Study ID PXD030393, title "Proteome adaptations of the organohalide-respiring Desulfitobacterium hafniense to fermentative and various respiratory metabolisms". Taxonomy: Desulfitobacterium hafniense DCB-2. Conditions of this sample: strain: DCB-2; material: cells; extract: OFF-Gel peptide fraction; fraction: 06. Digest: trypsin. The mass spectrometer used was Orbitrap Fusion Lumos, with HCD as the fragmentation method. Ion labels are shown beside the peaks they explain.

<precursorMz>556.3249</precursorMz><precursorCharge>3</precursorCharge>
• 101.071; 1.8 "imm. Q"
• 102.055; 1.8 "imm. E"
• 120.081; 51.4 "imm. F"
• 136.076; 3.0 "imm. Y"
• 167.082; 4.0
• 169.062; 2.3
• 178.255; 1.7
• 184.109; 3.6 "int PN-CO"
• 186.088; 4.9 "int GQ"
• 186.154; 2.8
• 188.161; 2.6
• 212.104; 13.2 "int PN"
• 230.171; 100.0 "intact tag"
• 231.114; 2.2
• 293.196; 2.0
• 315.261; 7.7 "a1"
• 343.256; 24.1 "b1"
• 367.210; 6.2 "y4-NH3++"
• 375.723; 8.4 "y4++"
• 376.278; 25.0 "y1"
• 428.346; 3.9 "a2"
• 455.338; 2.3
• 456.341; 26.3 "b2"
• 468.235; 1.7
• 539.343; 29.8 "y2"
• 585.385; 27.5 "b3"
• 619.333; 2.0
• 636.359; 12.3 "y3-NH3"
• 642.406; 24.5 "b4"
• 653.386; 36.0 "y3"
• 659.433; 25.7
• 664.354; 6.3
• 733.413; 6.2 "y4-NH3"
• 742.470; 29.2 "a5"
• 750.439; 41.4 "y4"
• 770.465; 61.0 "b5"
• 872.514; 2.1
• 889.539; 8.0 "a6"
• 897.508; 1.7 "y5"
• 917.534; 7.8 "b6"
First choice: (tmt)-LIEGQFPNYK(tmt), 99%
Mods: a TMT 6/10/11-plex tag on the N-terminus and a TMT 6/10/11-plex tag on K10
Elemental formula: C73[13C]8H125N15[15N]2O20
Precursor mass error: +2.0 ppm
Intensity explained: 91%
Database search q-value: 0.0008
From protein: Beta sliding clamp (Dhaf_0002, B8FXW7)
Location: 235-244
Taxon: Desulfitobacterium hafniense
Measured neutral mass: 1665.953 Da